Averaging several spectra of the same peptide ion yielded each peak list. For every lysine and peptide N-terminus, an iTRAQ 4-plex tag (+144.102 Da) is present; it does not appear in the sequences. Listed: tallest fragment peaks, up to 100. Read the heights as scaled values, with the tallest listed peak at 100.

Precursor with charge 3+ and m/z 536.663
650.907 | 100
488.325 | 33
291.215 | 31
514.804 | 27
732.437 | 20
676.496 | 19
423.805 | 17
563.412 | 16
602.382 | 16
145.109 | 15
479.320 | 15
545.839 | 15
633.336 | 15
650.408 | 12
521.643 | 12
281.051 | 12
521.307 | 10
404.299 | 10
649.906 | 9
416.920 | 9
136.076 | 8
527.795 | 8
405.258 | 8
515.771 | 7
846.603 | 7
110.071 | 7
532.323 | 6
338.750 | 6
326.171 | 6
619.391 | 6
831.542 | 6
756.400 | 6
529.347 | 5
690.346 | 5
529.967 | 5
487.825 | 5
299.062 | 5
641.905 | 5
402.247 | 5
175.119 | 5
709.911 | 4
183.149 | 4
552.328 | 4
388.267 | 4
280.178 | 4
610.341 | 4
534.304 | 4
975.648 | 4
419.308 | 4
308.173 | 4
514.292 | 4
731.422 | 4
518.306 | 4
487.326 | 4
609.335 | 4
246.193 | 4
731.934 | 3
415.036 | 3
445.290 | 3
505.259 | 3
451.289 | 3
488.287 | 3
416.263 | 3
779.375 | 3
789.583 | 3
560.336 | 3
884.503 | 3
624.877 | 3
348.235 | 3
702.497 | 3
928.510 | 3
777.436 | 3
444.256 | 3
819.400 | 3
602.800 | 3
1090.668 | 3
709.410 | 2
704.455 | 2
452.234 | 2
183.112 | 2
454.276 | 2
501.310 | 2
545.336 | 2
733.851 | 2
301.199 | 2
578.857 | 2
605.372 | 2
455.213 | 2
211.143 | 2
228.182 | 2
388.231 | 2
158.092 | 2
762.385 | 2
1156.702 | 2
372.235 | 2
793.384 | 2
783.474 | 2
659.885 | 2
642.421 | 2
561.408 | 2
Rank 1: YPLDEGIIKK
P(correct): 0.99
Mods: only the fixed ones; Molecular formula: C67[13C]9H126N15[15N]3O19; Calculated monoisotopic mass: 1606.9660 Da; Intensity explained: 51%; Cleavages seen: 9 of 9
Interpreted peaks:
| m/z | ion |
|---|---|
| 291.215 | y1 |
| 563.412 | y2 |
| 676.496 | y3 |
| 338.750 | y3++ |
| 789.583 | y4 |
| 846.603 | y5 |
| 423.805 | y5++ |
| 975.648 | y6 |
| 488.325 | y6++ |
| 1090.668 | y7 |
| 545.839 | y7++ |
| 602.382 | y8++ |
| 650.907 | y9++ |
| 308.173 | b1 |
| 518.306 | b3 |
| 633.336 | b4 |
| 762.385 | b5 |
| 819.400 | b6 |
| 479.320 | y6-H2O++ |
| 641.905 | y9-H2O++ |
| 280.178 | a1 |
| 183.149 | internal-PL-CO |
| 211.143 | internal-PL |
| 326.171 | internal-PLD |
| 455.213 | internal-PLDE |
| 136.076 | imm Y |
| 145.109 | whole tag |

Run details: The biological source of the sample is Plasmodium falciparum. Fragmentation: HCD.